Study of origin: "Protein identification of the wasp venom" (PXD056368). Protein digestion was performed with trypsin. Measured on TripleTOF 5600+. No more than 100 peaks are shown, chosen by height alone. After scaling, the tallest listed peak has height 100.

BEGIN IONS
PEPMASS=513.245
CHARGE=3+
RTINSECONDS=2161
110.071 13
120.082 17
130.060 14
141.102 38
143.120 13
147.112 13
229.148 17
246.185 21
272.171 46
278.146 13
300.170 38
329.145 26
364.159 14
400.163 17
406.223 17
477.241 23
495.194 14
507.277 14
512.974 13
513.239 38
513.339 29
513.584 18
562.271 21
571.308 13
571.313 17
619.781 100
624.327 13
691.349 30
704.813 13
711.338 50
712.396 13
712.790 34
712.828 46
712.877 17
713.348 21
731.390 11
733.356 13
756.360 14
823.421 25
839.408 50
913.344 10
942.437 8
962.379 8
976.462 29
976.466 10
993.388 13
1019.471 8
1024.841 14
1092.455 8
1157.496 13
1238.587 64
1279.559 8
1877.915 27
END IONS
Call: LWDFHQSFAC(+57.02)VK
Estimated probability: 99%
Chemical formula: C72H100N18O18S | Backbone bonds with an ion: 9 of 11 | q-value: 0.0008 | Neutral mass: 1536.713 Da
Fragment ions: imm H (110.071), imm F (120.082), y1 (147.112), y2 (246.185), a2 (272.171), b2 (300.170), internal DFH (400.163), y4 (477.241), b4 (562.271), y10++ (619.781), y5 (624.327), y6 (711.338), y11++ (712.828), y7 (839.408), y8 (976.466)